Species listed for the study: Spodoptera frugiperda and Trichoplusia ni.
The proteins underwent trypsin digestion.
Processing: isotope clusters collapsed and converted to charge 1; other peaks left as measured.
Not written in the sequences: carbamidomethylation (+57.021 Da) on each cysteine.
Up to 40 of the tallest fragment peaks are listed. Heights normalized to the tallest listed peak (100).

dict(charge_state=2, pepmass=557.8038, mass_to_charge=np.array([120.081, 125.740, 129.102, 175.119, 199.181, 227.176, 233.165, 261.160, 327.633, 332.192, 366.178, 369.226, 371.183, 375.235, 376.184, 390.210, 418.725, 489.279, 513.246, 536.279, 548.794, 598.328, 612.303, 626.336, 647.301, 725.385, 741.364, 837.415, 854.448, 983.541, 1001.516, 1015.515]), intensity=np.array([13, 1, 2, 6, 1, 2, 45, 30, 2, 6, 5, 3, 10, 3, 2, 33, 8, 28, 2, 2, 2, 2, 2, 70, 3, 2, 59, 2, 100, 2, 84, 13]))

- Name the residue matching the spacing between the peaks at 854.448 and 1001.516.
  The separation is 147.068, consistent with phenylalanine (F) at residue mass 147.068.

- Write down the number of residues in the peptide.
  Residue count: 10.

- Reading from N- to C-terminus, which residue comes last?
  Arginine [R].

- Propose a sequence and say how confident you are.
  IFLDHVGGTR (firm, 99%)

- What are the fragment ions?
    175.119 y1
  390.210 y4
  741.364 y7
  371.183 y7 2+
  854.448 y8
  1001.516 y9
  261.160 b2
  626.336 b5
  837.415 y8-NH3
  418.725 y8-H2O 2+
  233.165 a2
  548.794 precursor-H2O 2+
  366.178 internal-LDH
  376.184 internal-FLD
  513.246 internal-FLDH
  120.081 immonium F

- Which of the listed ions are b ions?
  b2 and b5.